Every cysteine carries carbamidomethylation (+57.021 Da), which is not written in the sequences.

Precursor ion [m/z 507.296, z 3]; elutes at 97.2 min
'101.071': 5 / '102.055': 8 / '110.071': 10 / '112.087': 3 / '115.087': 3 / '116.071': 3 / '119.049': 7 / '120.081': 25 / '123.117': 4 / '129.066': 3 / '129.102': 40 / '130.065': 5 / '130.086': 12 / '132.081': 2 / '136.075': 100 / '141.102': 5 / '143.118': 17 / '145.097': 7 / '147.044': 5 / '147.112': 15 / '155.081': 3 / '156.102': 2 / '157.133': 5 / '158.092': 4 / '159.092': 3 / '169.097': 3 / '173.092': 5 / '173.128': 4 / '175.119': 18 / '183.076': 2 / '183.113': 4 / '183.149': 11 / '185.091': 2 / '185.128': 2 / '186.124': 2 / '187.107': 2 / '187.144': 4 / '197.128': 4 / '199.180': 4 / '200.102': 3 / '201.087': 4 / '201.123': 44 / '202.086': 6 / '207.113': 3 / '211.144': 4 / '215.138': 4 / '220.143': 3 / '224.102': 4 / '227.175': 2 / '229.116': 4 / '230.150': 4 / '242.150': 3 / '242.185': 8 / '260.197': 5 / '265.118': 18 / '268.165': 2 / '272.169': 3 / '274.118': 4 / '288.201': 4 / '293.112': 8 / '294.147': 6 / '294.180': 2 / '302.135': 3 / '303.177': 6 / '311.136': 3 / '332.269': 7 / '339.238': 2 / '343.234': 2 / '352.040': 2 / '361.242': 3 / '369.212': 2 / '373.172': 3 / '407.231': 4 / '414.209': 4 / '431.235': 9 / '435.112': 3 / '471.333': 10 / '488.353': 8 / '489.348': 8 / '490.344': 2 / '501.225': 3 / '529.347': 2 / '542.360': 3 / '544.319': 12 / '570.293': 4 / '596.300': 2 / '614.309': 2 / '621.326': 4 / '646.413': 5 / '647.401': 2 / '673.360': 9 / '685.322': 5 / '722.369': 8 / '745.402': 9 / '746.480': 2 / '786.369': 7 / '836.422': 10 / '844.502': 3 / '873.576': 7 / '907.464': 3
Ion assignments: 102.055 [E immonium], 129.102 [y1-H2O], 130.086 [y1-NH3], 136.075 [Y immonium], 147.112 [y1], 242.185 [y2-H2O], 260.197 [y2], 265.118 [a2], 293.112 [b2], 339.238 [internal-PIK], 343.234 [y3-H2O], 361.242 [y3], 542.360 [y10++], 646.413 [y6], 873.576 [y8]
Interpretation: YEGSPIKVTLATLK
How sure: 0.99
Competing matches: none close
Formula: C70H118N16O21
Matched intensity: 34%
Bonds covered: 7 of 13
From protein: Nucleophosmin (NPM1, P06748)

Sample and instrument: Taxonomy: Homo sapiens. The sample: strain: HUVEC (primary human umbilical vein endothelial cells); material: endothelial cells; treatment: interleukin 1-beta; extract: nuclear protein fraction; method: label-free DDA, Q Exactive. Fragmented using HCD.